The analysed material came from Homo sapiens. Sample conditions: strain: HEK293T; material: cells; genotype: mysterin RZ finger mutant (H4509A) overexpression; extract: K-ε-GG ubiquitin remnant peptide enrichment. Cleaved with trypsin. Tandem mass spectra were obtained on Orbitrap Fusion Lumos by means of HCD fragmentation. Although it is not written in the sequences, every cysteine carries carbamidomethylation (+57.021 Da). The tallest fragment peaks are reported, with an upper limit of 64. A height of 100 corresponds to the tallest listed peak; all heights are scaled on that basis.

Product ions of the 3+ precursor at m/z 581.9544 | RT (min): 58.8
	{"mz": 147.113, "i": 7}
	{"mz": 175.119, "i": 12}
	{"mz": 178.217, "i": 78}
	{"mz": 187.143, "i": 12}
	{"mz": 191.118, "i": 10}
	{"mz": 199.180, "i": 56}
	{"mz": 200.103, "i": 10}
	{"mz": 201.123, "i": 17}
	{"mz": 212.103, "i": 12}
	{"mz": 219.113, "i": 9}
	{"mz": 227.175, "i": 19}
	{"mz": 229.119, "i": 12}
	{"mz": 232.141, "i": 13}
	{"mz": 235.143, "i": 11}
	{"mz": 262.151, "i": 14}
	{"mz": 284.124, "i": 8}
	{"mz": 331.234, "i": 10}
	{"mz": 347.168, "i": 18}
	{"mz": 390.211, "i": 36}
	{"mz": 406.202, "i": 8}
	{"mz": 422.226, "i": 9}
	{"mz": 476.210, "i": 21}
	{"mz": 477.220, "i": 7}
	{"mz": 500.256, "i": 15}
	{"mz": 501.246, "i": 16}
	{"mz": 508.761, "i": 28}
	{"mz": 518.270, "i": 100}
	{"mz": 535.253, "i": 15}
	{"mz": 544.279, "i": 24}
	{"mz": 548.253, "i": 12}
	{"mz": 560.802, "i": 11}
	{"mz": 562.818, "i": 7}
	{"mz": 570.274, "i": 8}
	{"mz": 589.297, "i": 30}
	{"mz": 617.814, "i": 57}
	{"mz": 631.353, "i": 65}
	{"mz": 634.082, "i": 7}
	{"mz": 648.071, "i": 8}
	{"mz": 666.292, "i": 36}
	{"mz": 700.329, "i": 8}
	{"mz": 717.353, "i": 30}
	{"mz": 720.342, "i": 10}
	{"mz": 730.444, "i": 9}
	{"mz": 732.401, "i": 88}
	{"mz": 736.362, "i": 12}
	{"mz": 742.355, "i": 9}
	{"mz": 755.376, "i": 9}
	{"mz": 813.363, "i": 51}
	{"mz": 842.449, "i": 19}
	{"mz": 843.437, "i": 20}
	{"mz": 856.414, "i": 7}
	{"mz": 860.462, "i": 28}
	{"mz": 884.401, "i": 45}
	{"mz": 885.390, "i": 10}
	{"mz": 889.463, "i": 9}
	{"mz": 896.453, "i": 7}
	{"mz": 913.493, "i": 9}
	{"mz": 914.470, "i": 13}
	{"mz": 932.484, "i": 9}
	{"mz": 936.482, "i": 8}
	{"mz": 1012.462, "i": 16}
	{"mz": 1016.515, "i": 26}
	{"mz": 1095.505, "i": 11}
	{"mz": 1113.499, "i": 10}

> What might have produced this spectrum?
K[GG]YEMFAQTLQQSR
ID confidence: high

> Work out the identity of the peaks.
[(175.119, "y1"), (191.118, "internal FA-CO"), (200.103, "internal AQ"), (219.113, "internal FA"), (262.151, "y2"), (390.211, "y3"), (500.256, "y4-H2O"), (501.246, "y4-NH3"), (518.270, "y4"), (535.253, "b3"), (548.253, "b8-H2O++"), (631.353, "y5"), (666.292, "b4"), (732.401, "y6"), (742.355, "y12-H2O++"), (813.363, "b5"), (842.449, "y7-H2O"), (843.437, "y7-NH3"), (860.462, "y7"), (884.401, "b6"), (913.493, "y8-H2O"), (914.470, "y8-NH3"), (1012.462, "b7"), (1095.505, "b8-H2O"), (1113.499, "b8")]

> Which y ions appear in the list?
y1, y2, y3, y4, y5, y6 and y7.

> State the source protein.
Transitional endoplasmic reticulum ATPase (VCP, P55072), residues 754 to 766.

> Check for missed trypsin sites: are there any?
Missed sites: 0.